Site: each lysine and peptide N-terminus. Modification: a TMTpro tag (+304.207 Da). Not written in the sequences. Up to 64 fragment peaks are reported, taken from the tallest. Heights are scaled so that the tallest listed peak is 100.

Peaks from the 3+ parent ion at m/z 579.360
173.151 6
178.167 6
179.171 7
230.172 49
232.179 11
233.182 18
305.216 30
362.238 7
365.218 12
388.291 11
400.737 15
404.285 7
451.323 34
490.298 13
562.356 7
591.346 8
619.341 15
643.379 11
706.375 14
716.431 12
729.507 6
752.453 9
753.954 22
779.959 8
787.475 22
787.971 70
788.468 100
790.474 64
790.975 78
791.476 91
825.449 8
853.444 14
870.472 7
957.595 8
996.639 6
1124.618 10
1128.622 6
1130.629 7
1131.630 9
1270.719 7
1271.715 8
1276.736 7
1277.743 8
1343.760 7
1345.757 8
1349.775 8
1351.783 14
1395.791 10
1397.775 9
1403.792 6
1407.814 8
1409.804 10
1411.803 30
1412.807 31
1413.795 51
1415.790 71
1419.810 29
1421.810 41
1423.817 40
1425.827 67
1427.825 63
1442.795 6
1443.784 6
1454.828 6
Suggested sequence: GQESFKK
Posterior probability: 0.90
PTMs: only the fixed ones
Formula: C60[13C]21H133N13[15N]6O21
Monoisotopic mass: 1735.0450 Da
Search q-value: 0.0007
Marked peaks:
173.151 6 ?
178.167 6 ?
179.171 7 ?
230.172 49 ?
232.179 11 ?
233.182 18 ?
305.216 30 whole tag
362.238 7 b1
365.218 12 ?
388.291 11 ?
400.737 15 ?
404.285 7 ?
451.323 34 y1
490.298 13 b2
562.356 7 ?
591.346 8 a3
619.341 15 b3
643.379 11 b6++
706.375 14 b4
716.431 12 ?
729.507 6 ?
752.453 9 ?
753.954 22 ?
779.959 8 ?
787.475 22 ?
787.971 70 ?
788.468 100 ?
790.474 64 ?
790.975 78 ?
791.476 91 ?
825.449 8 a5
853.444 14 b5
870.472 7 ?
957.595 8 ?
996.639 6 ?
1124.618 10 ?
1128.622 6 ?
1130.629 7 ?
1131.630 9 ?
1270.719 7 ?
1271.715 8 ?
1276.736 7 ?
1277.743 8 ?
1343.760 7 ?
1345.757 8 ?
1349.775 8 ?
1351.783 14 ?
1395.791 10 ?
1397.775 9 ?
1403.792 6 ?
1407.814 8 ?
1409.804 10 ?
1411.803 30 ?
1412.807 31 ?
1413.795 51 ?
1415.790 71 ?
1419.810 29 ?
1421.810 41 ?
1423.817 40 ?
1425.827 67 ?
1427.825 63 ?
1442.795 6 ?
1443.784 6 ?
1454.828 6 ?

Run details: Sample organism: Mus musculus. Sample details: run type: fraction series; material: hippocampus; fraction: 8. Digested with trypsin. Fragmentation was carried out by HCD, with Orbitrap Exploris 480 as the instrument.